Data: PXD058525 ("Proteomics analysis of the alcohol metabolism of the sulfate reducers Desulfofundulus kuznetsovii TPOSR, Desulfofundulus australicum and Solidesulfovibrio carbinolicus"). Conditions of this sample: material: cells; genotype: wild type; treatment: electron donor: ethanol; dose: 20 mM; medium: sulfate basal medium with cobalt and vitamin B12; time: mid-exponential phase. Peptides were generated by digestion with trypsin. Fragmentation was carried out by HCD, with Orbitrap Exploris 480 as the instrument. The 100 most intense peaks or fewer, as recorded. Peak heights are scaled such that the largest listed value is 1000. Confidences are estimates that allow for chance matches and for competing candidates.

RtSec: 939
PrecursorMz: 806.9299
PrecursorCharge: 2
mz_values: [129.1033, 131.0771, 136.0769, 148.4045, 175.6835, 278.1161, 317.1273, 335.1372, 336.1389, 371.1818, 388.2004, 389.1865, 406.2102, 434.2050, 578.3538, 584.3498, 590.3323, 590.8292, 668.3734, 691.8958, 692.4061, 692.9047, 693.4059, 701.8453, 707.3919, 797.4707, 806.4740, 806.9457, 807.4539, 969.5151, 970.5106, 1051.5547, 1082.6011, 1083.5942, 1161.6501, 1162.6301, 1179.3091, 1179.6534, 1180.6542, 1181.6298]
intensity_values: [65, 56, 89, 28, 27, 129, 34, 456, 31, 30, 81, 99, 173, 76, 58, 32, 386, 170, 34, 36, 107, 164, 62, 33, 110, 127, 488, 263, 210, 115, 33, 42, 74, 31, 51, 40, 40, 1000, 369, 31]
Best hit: YNGVPIGDGRPGPVSK, probability 90%
PTMs: none
Molecular formula: C71H113N21O22
Theoretical neutral mass: 1611.8369 Da
Precursor error: +5.2 ppm
Backbone bonds with an ion: 7 of 15
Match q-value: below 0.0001
Protein: 4-amino-4-deoxychorismate lyase (C3Y92_13555, A0A4P6HLW6)
Residues: 281-296
Ion assignments: 129.1033 = y1-H2O | 136.0769 = Imm-Y | 278.1161 = b2 | 317.1273 = b3-H2O | 335.1372 = b3 | 336.1389 = b3 M+1 | 406.2102 = a4 | 434.2050 = b4 | 584.3498 = y6 | 590.3323 = y12++ | 590.8292 = y12++ M+1 | 668.3734 = y14++ | 797.4707 = y8 | 969.5151 = y10 | 970.5106 = y10 M+1 | 1082.6011 = y11 | 1161.6501 = y12-H2O | 1162.6301 = y12-NH3 | 1179.6534 = y12 | 1180.6542 = y12 M+1